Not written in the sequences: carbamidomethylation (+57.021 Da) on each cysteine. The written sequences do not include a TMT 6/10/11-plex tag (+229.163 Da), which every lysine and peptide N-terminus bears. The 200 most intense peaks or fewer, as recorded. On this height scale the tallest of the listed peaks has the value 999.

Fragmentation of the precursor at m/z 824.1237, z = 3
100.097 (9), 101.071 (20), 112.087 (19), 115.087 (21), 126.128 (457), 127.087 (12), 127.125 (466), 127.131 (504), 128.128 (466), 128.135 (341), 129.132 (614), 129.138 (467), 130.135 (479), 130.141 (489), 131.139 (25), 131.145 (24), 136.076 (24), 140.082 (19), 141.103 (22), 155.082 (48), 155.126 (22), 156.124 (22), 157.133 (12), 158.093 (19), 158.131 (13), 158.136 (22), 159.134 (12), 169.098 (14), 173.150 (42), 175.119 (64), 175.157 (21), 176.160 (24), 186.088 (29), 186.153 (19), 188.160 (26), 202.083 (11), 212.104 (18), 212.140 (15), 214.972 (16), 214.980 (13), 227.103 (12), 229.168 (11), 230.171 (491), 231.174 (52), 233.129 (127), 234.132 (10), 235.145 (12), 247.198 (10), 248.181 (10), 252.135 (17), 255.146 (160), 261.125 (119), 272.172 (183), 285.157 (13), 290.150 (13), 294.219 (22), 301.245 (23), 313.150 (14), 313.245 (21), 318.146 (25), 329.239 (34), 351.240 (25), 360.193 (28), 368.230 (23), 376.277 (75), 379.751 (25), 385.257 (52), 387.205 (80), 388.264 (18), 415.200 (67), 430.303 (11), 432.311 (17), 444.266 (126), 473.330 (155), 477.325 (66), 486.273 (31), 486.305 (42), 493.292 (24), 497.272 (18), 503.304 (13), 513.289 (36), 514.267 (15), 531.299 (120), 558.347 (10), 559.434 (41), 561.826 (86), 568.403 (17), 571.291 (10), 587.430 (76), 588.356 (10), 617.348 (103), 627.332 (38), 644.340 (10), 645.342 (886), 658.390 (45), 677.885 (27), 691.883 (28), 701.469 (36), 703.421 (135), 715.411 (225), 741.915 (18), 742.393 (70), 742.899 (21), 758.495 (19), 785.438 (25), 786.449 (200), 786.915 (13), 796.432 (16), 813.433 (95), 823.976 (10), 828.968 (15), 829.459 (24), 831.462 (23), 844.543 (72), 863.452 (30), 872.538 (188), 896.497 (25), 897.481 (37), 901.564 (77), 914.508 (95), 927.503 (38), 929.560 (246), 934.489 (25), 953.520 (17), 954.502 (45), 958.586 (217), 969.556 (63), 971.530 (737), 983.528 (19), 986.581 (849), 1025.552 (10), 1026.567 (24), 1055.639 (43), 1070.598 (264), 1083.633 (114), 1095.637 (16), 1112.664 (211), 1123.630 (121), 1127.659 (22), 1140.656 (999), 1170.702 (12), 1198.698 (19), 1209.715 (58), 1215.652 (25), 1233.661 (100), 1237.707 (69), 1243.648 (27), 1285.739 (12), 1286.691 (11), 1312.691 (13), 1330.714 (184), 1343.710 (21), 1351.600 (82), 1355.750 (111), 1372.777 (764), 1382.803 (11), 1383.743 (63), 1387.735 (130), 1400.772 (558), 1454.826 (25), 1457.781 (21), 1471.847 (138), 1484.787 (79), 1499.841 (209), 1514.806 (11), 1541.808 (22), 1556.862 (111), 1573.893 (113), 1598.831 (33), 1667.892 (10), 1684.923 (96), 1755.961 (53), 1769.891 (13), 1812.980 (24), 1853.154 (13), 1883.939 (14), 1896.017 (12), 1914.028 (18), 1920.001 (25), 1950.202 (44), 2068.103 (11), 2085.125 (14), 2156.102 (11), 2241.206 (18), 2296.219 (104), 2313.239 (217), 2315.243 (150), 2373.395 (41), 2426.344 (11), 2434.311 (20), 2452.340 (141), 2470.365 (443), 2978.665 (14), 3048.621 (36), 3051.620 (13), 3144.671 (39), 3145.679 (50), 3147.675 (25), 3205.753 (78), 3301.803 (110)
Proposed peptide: KNGNGGPGPYVGQAGTATLPR, 0.99
PTMs: only the fixed ones; Formula: C102[13C]8H178N30[15N]2O32; Precursor mass error: -0.1 ppm; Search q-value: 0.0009; From protein: Catenin delta-1 (CTNND1, O60716); Residues: 184-204; Taxon: Homo sapiens; Order not shown by the fragments: none
Peak identities:
* 1140.656 = b(8)
* 986.581 = b(6)
* 1372.777 = a(10)
* 971.530 = y(10)
* 129.132 = reporter
* 1400.772 = b(10)
* 127.131 = reporter
* 230.171 = whole tag
* 130.141 = reporter
* 130.135 = reporter
* 129.138 = reporter
* 127.125 = reporter
* 128.128 = reporter
* 126.128 = reporter
* 2470.365 = prec
* 128.135 = reporter
* 1070.598 = y(11)
* 929.560 = b(5)
* 715.411 = y(7)
* 958.586 = a(6)
* 1112.664 = a(8)
* 1499.841 = b(11)
* 786.449 = y(8)
* 872.538 = b(4)
* 1330.714 = y(13)
* 272.172 = y(2)
* 255.146 = y(2)-17
* 1471.847 = a(11)
* 1387.735 = y(14)
* 233.129 = internal PY-28
* 1123.630 = b(8)-17
* 261.125 = internal PY
* 1083.633 = b(7)
* 1556.862 = b(12)
* 1233.661 = y(12)
* 1684.923 = b(13)
* 914.508 = y(9)
* 561.826 = b(8)-18^2+
* 1484.787 = y(15)
* 901.564 = a(5)
* 587.430 = b(1)
* 844.543 = a(4)
* 1237.707 = b(9)
* 415.200 = internal PGPY
* 175.119 = y(1)
* 969.556 = b(6)-17
* 1383.743 = b(10)-17
* 1209.715 = a(9)
* 1755.961 = b(14)
* 231.174 = whole tag iso1
* 385.257 = y(3)
* 155.082 = internal GP
* 658.390 = y(6)
* 954.502 = y(10)-17
* 1055.639 = a(7)
* 486.305 = y(4)
* 559.434 = a(1)
* 897.481 = y(9)-17
* 701.469 = b(2)
* 1598.831 = y(17)
* 486.273 = y(10)^2+
* 186.088 = internal GQ
* 691.883 = b(10)-18^2+
* 360.193 = internal PYV
* 131.139 = reporter
* 1215.652 = y(12)-18
* 896.497 = y(9)-18
* 351.240 = b(2)^2+
* 379.751 = b(3)^2+
* 318.146 = internal GPY
* 136.076 = Y immonium
* 1812.980 = b(15)
* 131.145 = reporter
* 368.230 = y(3)-17
* 294.219 = b(1)^2+
* 1541.808 = y(16)
* 101.071 = Q immonium
* 758.495 = b(3)
* 158.093 = y(1)-17
* 112.087 = R-17 immonium
* 741.915 = b(11)-17^2+
* 1914.028 = b(16)
* 212.104 = internal GGP
* 252.135 = internal PGP
* 953.520 = y(10)-18
* 514.267 = internal PGPYV
* 1883.939 = y(20)
* 1769.891 = y(19)
* 285.157 = internal VGQ
* 235.145 = y(4)-17^2+
* 1896.017 = b(16)-18
* 127.087 = internal GP-28
* 2068.103 = b(18)-18
* 571.291 = internal PGPYVG
* 234.132 = internal PY-28 iso1
* 1667.892 = b(13)-17

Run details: The origin of the sample is Homo sapiens. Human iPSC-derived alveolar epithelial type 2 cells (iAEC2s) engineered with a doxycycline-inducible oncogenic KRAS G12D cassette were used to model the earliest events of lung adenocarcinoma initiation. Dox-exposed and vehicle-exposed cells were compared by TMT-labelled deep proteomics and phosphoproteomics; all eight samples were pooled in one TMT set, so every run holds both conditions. Experimental condition: strain: iPSC line with NKX2-1 GFP and SFTPC tdTomato reporters; material: iPSC-derived alveolar epithelial type 2 cells; genotype: doxycycline-inducible KRAS G12D in AAVS1; extract: whole proteome; tmt mix: doxycycline vs vehicle. Digestion enzyme: trypsin. Instrument: Q Exactive HF-X. Peaks come from MaxQuant's processed lists, in which most multiply charged fragments are given as 1+.